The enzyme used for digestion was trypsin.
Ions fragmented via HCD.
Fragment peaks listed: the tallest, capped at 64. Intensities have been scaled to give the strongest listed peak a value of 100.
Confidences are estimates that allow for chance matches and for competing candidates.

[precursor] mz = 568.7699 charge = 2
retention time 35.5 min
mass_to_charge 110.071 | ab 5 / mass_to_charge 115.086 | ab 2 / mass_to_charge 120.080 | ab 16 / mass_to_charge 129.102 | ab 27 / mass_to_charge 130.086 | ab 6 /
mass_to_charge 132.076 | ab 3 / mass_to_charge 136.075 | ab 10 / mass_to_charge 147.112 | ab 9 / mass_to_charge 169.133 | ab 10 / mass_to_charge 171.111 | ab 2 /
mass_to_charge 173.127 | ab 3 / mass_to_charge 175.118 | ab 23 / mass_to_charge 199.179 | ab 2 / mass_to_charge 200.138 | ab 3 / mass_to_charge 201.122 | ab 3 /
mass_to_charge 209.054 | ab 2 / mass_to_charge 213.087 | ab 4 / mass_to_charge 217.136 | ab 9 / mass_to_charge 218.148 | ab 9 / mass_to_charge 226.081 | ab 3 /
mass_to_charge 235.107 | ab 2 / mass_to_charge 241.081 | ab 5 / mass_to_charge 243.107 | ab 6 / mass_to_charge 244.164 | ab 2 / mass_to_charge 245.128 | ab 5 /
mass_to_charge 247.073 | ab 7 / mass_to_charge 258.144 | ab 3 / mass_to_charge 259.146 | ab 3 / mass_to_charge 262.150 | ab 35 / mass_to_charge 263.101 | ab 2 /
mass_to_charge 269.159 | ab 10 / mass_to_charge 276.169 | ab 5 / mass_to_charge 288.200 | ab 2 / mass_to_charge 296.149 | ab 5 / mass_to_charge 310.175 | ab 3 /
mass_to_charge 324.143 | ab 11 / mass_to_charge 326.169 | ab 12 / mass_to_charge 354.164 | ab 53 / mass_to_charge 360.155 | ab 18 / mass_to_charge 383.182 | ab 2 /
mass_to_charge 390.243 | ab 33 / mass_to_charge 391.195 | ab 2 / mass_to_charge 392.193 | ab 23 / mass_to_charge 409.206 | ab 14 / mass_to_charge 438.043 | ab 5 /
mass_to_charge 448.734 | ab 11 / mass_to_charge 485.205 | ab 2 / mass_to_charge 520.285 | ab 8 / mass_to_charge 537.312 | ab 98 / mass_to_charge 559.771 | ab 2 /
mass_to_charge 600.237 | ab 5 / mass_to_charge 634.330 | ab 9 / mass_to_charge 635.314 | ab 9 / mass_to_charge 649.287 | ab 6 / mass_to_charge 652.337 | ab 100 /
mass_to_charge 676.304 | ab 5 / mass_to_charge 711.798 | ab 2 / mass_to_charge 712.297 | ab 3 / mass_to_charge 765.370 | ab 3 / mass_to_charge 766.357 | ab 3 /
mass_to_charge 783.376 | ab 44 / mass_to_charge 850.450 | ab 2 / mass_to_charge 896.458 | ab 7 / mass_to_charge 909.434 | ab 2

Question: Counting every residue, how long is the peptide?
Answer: Residues: 9.

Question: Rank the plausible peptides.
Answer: [Gln->pyro-Glu]-QELMDFKSR (confidence 99%)

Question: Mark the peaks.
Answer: 120.08: imm(F); 175.12: y1; 213.09: a2; 217.14: internal LM-CO; 235.11: internal DF-CO; 241.08: b2; 245.13: internal LM; 247.07: internal MD; 262.15: y2; 263.10: internal DF; 269.16: y4++; 276.17: internal FK; 326.17: a3; 354.16: b3; 360.16: internal LMD; 390.24: y3; 391.20: internal DFK; 392.19: y6++; 448.73: y7++; 485.21: b4; 520.29: y4-NH3; 537.31: y4; 559.77: precursor-H2O++; 634.33: y5-H2O; 635.31: y5-NH3; 652.34: y5; 765.37: y6-H2O; 766.36: y6-NH3; 783.38: y6; 896.46: y7

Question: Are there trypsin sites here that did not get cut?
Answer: 1, after K7.

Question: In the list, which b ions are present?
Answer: b2, b3 and b4.

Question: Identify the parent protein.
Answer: Sorting nexin-32 (SNX32, Q86XE0), residues 357 to 365.

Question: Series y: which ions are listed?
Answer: y1, y2, y3, y4, y5, y6 and y7.